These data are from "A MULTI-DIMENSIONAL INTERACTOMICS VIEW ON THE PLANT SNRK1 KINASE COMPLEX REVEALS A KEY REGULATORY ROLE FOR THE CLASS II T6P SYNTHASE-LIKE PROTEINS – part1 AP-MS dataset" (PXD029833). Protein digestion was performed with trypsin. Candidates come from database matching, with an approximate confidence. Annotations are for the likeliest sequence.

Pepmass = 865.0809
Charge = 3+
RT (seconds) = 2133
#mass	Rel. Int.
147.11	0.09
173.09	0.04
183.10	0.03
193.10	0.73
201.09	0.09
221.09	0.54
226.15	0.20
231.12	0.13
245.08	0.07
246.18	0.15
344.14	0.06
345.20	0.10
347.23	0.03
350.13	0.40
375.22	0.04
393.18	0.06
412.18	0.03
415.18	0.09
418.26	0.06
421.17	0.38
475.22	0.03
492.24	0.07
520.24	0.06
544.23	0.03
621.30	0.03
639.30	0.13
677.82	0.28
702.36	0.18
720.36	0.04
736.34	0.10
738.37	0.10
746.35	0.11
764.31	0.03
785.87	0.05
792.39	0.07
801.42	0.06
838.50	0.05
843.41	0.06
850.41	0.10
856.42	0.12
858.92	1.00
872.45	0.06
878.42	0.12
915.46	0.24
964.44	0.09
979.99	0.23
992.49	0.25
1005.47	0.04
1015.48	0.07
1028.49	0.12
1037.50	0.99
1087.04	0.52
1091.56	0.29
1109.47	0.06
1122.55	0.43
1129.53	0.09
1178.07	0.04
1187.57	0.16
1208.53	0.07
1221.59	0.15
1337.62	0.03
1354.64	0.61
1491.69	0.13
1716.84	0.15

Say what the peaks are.
147.11 y1; 173.09 internal EA-CO; 193.10 a2; 201.09 internal EA; 221.09 b2; 226.15 internal PK; 245.08 internal DE; 246.18 y2; 344.14 internal VDE; 350.13 b3; 375.22 y3; 393.18 a4; 415.18 internal EAVD; 421.17 b4; 492.24 a5; 520.24 b5; 677.82 y11++; 746.35 y12++; 764.31 b7; 850.41 y14-NH3++; 858.92 y14++; 878.42 y7; 915.46 y15++; 979.99 y16++; 1015.48 y8; 1028.49 y17-H2O++; 1037.50 y17++; 1087.04 y18++; 1122.55 y19++; 1129.53 y9; 1178.07 y20-H2O++; 1221.59 b11-H2O; 1354.64 y11; 1491.69 y12; 1716.84 y14

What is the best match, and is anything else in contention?
GYEAVDEIPKHPQNHSTWEEVK (0.99)

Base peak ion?
m/z: 858.92 | Ion: y14++ | Description: the last 14 residues (PKHPQNHSTWEEVK), charge 2+

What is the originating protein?
Protein RRC1 (RRC1, Q9C5J3), residues 672 to 693 (other genes whose proteins hold it: 1).

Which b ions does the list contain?
b2, b3, b4, b5 and b7.

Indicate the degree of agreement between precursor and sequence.
Calculated m/z 865.0821 implies an error of -1.4 ppm.